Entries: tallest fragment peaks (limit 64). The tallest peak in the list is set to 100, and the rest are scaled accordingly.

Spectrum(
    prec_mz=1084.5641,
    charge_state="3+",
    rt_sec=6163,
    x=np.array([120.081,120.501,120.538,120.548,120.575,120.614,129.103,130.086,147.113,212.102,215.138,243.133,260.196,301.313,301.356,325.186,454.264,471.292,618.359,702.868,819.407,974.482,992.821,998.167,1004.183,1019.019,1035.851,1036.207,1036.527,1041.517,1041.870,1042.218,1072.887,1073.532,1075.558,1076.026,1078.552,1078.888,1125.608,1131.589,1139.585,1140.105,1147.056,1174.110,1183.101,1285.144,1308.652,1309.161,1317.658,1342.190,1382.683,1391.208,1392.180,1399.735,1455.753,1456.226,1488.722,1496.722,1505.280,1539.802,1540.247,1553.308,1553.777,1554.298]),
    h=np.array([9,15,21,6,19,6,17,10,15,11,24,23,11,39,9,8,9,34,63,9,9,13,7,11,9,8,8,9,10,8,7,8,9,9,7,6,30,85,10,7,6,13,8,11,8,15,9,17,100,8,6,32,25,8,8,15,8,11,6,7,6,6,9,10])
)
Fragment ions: 147.113 [y1], 260.196 [y2], 471.292 [y4], 618.359 [y5], 974.482 [y9], 819.407 [y14^2+], 1285.144 [y22^2+], 1455.753 [y25^2+], 1505.280 [y26^2+], 243.133 [b2], 1019.019 [b17^2+], 1139.585 [b19^2+], 1183.101 [b20^2+], 1317.658 [b23^2+], 1391.208 [b24^2+], 1496.722 [b26^2+], 1553.308 [b27^2+], 129.103 [y1-H2O], 130.086 [y1-NH3], 454.264 [y4-NH3], 1174.110 [b20-H2O^2+], 1308.652 [b23-H2O^2+], 1309.161 [b23-NH3^2+], 1382.683 [b24-NH3^2+], 215.138 [a2], 1078.552 [parent-H2O^3+], 1078.888 [parent-NH3^3+], 212.102 [PN internal], 325.186 [PNL internal], 120.081 [imm F]
Ranking:
- ELVNNLAEIYGRIEREHQISPGDFPNLK	0.90
Mods: none
Molecular formula: C144H227N41O45
Calculated monoisotopic mass: 3250.6735 Da
Measured neutral mass: 3250.670 Da

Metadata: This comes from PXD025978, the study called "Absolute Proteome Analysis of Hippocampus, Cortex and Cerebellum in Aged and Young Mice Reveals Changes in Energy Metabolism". Source species: Mus musculus. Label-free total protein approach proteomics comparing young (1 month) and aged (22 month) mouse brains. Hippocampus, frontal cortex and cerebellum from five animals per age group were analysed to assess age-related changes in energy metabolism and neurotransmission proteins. Sample details: strain: C57BL/10J; extract: SDS lysate, MED FASP LysC and trypsin digest. Digestion: trypsin. The measurements used Q Exactive HF as the mass spectrometer and HCD for fragmentation.